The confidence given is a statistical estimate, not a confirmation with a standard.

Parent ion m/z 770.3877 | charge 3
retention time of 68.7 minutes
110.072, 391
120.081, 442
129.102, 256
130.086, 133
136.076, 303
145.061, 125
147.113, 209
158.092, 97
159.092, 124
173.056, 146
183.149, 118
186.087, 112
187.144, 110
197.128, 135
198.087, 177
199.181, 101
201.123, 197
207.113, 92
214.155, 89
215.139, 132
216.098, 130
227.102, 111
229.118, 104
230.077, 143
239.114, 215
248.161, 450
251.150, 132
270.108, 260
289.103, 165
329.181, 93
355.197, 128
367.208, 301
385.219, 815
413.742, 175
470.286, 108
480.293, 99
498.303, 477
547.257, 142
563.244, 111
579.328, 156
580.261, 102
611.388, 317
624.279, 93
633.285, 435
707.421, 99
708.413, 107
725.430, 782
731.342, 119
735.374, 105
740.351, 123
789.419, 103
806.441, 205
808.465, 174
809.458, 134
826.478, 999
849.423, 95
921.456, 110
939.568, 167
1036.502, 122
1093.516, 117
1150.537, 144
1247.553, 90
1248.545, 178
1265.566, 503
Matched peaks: {"Imm-H": 110.072, "y1-H2O": 129.102, "y1-NH3": 130.086, "a1": 145.061, "y1": 147.113, "b1": 173.056, "int LT-CO": 187.144, "int LT-H2O": 197.128, "int TN-H2O": 198.087, "int LD-CO": 201.123, "int LT": 215.139, "int TN": 216.098, "int LD": 229.118, "b2": 230.077, "int HT": 239.114, "y2": 248.161, "int IH": 251.150, "int LTN": 329.181, "y3-H2O": 367.208, "y3": 385.219, "y7++": 413.742, "y8++": 470.286, "y4-H2O": 480.293, "y4": 498.303, "y5": 611.388, "y6-H2O": 707.421, "y6": 725.430, "y7-H2O": 808.465, "y7-NH3": 809.458, "y7": 826.478, "y8": 939.568}
Best match: [Carbamidomethyl]-DGPLNMILDDGGDLTNLIHTK (0.45) or DGPLNM[Carbamidomethyl]ILDDGGDLTNLIHTK (0.05) or DGPLNMILDDGGD[Carbamidomethyl]LTNLIHTK (0.05) or something else (0.45)
Observed mass: 2308.141 Da

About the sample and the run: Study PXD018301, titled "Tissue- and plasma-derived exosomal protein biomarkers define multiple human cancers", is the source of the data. Organisms in this study: Homo sapiens and Mus musculus. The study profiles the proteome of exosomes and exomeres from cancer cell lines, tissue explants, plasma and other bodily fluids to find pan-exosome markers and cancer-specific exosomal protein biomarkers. Sample conditions: strain: 4T1 (breast cancer cell line); material: exosomes from cell culture supernatant; extract: sequential ultracentrifugation, tryptic digest. Protease used: trypsin. Fragmentation was done with HCD.